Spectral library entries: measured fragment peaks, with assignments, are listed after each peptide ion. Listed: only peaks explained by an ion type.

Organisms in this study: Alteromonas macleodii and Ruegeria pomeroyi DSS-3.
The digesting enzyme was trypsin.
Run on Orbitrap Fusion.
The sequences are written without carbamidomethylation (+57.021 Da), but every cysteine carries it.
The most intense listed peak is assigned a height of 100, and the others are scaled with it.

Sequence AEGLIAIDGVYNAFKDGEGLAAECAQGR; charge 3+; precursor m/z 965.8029
157.133 ... 6 (int IA-CO)
173.092 ... 19 (a2)
175.119 ... 6 (y1)
185.128 ... 11 (int IA)
187.071 ... 6 (int EG)
201.087 ... 44 (b2)
232.140 ... 14 (y2)
258.108 ... 100 (b3)
272.124 ... 10 (int DGV)
278.113 ... 6 (int YN)
284.196 ... 15 (int GLI)
300.155 ... 13 (int EGL)
343.198 ... 65 (a4)
349.151 ... 9 (int YNA)
353.181 ... 6 (b4-H2O)
355.233 ... 16 (int GLIA)
357.177 ... 6 (int AIDG)
360.199 ... 8 (y3)
371.192 ... 57 (b4)
413.241 ... 6 (int EGLI)
431.237 ... 9 (y4)
466.266 ... 8 (b5-H2O)
484.276 ... 15 (b5)
527.321 ... 10 (a6)
555.314 ... 19 (b6)
591.265 ... 24 (y5)
720.308 ... 21 (y6)
731.339 ... 7 (y14++)
791.345 ... 36 (y7)
862.382 ... 40 (y8)
897.415 ... 8 (y17++)
975.467 ... 8 (y9)
978.947 ... 14 (y18++)
1032.488 ... 38 (y10)
1056.992 ... 32 (y20++)
1105.999 ... 7 (y21-NH3++)
1114.504 ... 35 (y21++)
1161.533 ... 6 (y11)
1162.542 ... 9 (y22-NH3++)
1171.049 ... 26 (y22++)
1197.563 ... 5 (y23-H2O++)
1206.569 ... 47 (y23++)
1218.552 ... 44 (y12)
1263.118 ... 20 (y24++)
1333.579 ... 40 (y13)
1461.675 ... 24 (y14)
1608.743 ... 20 (y15)
1679.775 ... 10 (y16)
1793.816 ... 9 (y17)
1956.895 ... 7 (y18)
Certainty: high, 99%

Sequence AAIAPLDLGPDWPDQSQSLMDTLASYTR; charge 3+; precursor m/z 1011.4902
157.133 ... 8 (int AI-CO)
159.091 ... 23 (W immonium)
175.119 ... 31 (y1)
183.149 ... 21 (int PL-CO)
185.128 ... 19 (int AI)
211.144 ... 29 (int PL)
213.086 ... 25 (int PD)
216.098 ... 20 (int QS)
256.165 ... 99 (b3)
270.107 ... 17 (int GPD)
276.165 ... 27 (y2)
299.207 ... 10 (a4)
326.171 ... 77 (int PLD)
327.205 ... 43 (b4)
341.148 ... 39 (int PDQ)
395.265 ... 8 (int IAPL)
397.211 ... 19 (y7-H2O++)
399.166 ... 10 (int PDW)
439.226 ... 34 (y3)
496.277 ... 8 (int PLDLG)
526.261 ... 74 (y4)
556.235 ... 18 (int PDQSQ)
597.300 ... 73 (y5)
652.363 ... 17 (b7)
710.383 ... 29 (y6)
765.447 ... 19 (b8)
811.430 ... 68 (y7)
822.473 ... 10 (b9)
906.928 ... 25 (y16++)
926.454 ... 65 (y8)
1057.496 ... 100 (y9)
1170.584 ... 36 (y10)
1202.619 ... 10 (b12-H2O)
1220.627 ... 19 (b12)
1221.636 ... 22 (b12 M+1)
1239.602 ... 8 (y11-H2O)
1257.616 ... 70 (y11)
1385.655 ... 28 (y12)
1472.706 ... 32 (y13)
1812.827 ... 30 (y16)
1813.820 ... 38 (y16 M+1)
Certainty: high, 99%

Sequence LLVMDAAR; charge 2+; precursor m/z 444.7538
158.092 ... 12 (y1-NH3)
175.119 ... 48 (y1)
185.165 ... 49 (int LV-CO)
199.180 ... 81 (a2)
203.121 ... 9 (int VM-CO)
213.160 ... 13 (int LV)
227.175 ... 45 (b2)
231.116 ... 3 (int VM)
246.156 ... 3 (y2)
247.074 ... 3 (int MD)
300.167 ... 7 (y3-NH3)
317.193 ... 48 (y3)
318.112 ... 6 (int MDA)
346.143 ... 5 (int VMD)
415.192 ... 4 (y4-NH3)
417.181 ... 3 (int VMDA)
432.219 ... 26 (y4)
546.235 ... 3 (y5-NH3)
563.260 ... 54 (y5)
662.328 ... 100 (y6)
775.412 ... 16 (y7)
Certainty: high, 99%

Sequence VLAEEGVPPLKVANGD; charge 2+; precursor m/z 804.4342
185.165 ... 11 (a2)
213.159 ... 14 (b2)
284.197 ... 7 (b3)
286.140 ... 4 (int EGV)
330.129 ... 5 (int AEE)
385.246 ... 7 (a4)
413.242 ... 6 (b4)
436.291 ... 21 (int PPLK)
443.216 ... 4 (int LAEE)
535.361 ... 7 (int PPLKV)
571.311 ... 5 (a6)
599.303 ... 10 (b6)
603.310 ... 7 (y6)
606.396 ... 7 (int PPLKVA)
813.441 ... 5 (y8)
893.475 ... 12 (y9-NH3)
910.498 ... 100 (y9)
1066.588 ... 5 (y11)
Certainty: high, 99%